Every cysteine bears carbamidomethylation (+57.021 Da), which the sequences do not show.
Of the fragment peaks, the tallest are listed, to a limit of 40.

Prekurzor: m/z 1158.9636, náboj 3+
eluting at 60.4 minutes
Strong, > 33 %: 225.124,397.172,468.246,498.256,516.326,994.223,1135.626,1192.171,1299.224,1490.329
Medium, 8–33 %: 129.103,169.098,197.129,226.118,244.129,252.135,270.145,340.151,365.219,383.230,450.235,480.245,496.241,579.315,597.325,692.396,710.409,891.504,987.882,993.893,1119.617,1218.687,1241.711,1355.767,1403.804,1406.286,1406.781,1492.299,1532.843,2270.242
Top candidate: [Gln->pyro-Glu]-QLDGVPATIDVLPEIVEAVEGKVEVFLDGGVRK [0.99]
PTMs: cyclisation to pyroglutamate on the N-terminus; Molecular formula: C157H256N38O50; Precursor error: +0.9 ppm; Bond coverage: 16 of 32; Protein's organism: Homo sapiens
Annotated peaks: b4 (397.172); y21²⁺ (1135.626); a5 (468.246); y28²⁺ (1490.329); y5 (516.326); b2 (225.124); y24²⁺ (1299.224); int PATID (498.256); y22²⁺ (1192.171); int PAT (270.145); b5 (496.241); b3 (340.151); y26²⁺ iso1 (1406.781); a2 (197.129); int PATIDV (597.325); int PAT-H2O (252.135); y23²⁺ (1241.711); int PA (169.098); y25²⁺ (1355.767); y13 (1403.804); y11 (1218.687); y26²⁺ (1406.286); y21 (2270.242); y10 (1119.617); y8 (891.504); y14 (1532.843); y1-H2O (129.103); int PATI (383.230)

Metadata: Sample source (organism): Homo sapiens. The digestion used trypsin. The spectra were recorded with HCD fragmentation.